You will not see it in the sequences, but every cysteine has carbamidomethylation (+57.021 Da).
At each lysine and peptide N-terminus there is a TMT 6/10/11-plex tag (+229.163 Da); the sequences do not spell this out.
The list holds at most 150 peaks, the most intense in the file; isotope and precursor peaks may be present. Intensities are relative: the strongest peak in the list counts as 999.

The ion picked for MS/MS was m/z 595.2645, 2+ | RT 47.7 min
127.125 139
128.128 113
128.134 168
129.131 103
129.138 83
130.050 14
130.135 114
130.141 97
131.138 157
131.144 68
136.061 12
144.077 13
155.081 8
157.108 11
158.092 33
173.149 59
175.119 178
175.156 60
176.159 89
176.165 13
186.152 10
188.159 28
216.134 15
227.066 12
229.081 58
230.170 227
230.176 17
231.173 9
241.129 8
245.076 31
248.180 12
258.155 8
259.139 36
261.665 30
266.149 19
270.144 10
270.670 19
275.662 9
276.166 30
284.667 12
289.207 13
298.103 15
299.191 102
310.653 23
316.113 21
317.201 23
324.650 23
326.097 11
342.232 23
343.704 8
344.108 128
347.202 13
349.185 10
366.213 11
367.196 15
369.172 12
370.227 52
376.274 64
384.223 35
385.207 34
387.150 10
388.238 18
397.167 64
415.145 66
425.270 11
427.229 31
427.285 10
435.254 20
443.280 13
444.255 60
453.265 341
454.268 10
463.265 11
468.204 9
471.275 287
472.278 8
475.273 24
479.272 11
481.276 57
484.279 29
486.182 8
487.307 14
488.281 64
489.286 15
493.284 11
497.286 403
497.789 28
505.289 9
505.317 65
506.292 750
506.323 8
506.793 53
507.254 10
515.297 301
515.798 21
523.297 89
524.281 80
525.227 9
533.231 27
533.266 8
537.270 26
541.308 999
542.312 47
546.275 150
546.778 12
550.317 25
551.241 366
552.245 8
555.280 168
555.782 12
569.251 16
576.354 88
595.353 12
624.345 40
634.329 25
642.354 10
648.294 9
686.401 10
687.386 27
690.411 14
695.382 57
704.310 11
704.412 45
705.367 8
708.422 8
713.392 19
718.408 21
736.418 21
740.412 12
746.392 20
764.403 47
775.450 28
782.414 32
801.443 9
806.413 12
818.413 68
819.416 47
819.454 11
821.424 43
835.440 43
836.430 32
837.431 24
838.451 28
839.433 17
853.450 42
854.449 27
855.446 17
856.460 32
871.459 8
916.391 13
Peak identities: y1 +R at 175.119 | y2 +T at 276.166 | y3 +A at 347.202 | y4 +P at 444.255 | y5 +P at 541.308 | b1 +S[+79.9663] at 397.167 | b2 +A at 468.204 | y1-H2O at 157.108 | y1-NH3 at 158.092 | y2-H2O at 258.155 | y2-NH3 at 259.139 | y4-NH3 at 427.229 | y5-H2O at 523.297 | y5-NH3 at 524.281 | y6-H3PO4 at 624.345 | y6-H2O at 704.310 | y7-H3PO4 at 695.382 | b2-H3PO4 at 370.227 | b3-H3PO4 at 551.241 | b4-H3PO4 at 648.294 | a1 at 369.172 | parent-H3PO4^2 at 546.275 | int(PPA) at 266.149 | int(PAT) at 270.144 | int(PPAT) at 367.196 | intact tag at 230.170 | tag reporter at 127.125 | tag reporter at 128.128 | tag reporter at 128.134 | tag reporter at 129.131 | tag reporter at 129.138 | tag reporter at 130.135 | tag reporter at 130.141 | tag reporter at 131.138 | tag reporter at 131.144 | intact tag iso1 at 231.173 | y5 iso1 at 542.312 | parent-H3PO4^2 iso1 at 546.778 | b3-H3PO4 iso1 at 552.245
Top hit: S[+79.9663]AT[+79.9663]PPATR
Probability: 99%
Modifications: phosphorylation on S1 and phosphorylation on T3
Molecular formula: C41[13C]4H79N12[15N]O20P2
Calculated mass: 1188.5144 Da
Explained intensity: 43%
Backbone bonds with an ion: 7 of 7
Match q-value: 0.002
Protein: Serine/arginine repetitive matrix protein 2 (SRRM2, Q9UQ35)
Protein's organism: Homo sapiens

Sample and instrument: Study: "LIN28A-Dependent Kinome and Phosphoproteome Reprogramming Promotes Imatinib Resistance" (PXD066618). Organism(s): Homo sapiens. For digestion, trypsin was used. Note that the data were acquired on Q Exactive Plus with HCD fragmentation.